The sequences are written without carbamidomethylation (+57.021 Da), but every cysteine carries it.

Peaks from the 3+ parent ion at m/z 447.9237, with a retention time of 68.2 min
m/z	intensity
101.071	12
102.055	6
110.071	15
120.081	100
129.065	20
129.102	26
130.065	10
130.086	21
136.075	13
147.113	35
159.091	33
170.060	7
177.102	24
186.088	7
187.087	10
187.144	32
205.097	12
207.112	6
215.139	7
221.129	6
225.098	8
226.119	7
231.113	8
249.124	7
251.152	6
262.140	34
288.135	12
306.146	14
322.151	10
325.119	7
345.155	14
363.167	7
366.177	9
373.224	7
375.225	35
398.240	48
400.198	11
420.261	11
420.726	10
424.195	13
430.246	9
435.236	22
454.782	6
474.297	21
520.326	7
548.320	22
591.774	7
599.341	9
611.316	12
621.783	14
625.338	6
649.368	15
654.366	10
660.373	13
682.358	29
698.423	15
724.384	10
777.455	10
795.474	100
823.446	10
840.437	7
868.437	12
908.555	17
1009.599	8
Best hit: AGGFTLPSHLLTK
Conf.: near certain, 99%
Lower-ranked matches: none
Modified residues: none | Formula: C62H100N16O17 | Theoretical neutral mass: 1340.7452 Da | Precursor mass error: +3.0 ppm | Matched intensity: 52% | Backbone bonds with an ion: 8 of 12 | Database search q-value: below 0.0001 | Taxon: Toxoplasma gondii | Neutral mass: 1340.749 Da | Order not fixed by the main ion series: A1-G2, S8-H9, L10-T12
Peak assignments: {"101.071": "a2", "110.071": "imm H", "120.081": "imm F", "129.065": "b2", "129.102": "y1-H2O", "130.086": "y1-NH3", "147.113": "y1", "186.088": "b3", "288.135": "int. GFT-H2O", "306.146": "int. GFT", "322.151": "int. PSH", "363.167": "int. GGFT", "398.240": "y7^2", "435.236": "int. LPSH", "454.782": "y8^2", "548.320": "int. PSHLL", "649.368": "int. PSHLLT", "698.423": "y6", "777.455": "y7-H2O", "795.474": "y7", "840.437": "a9", "868.437": "b9", "908.555": "y8", "1009.599": "y9"}

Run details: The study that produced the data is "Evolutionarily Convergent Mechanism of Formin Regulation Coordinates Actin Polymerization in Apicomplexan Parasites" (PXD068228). Sample source (organism): Toxoplasma gondii ME49. The sample: strain: ME49; extract: in-gel tryptic digest. Peptides were produced with trypsin as the protease. Which instrument? Orbitrap Eclipse.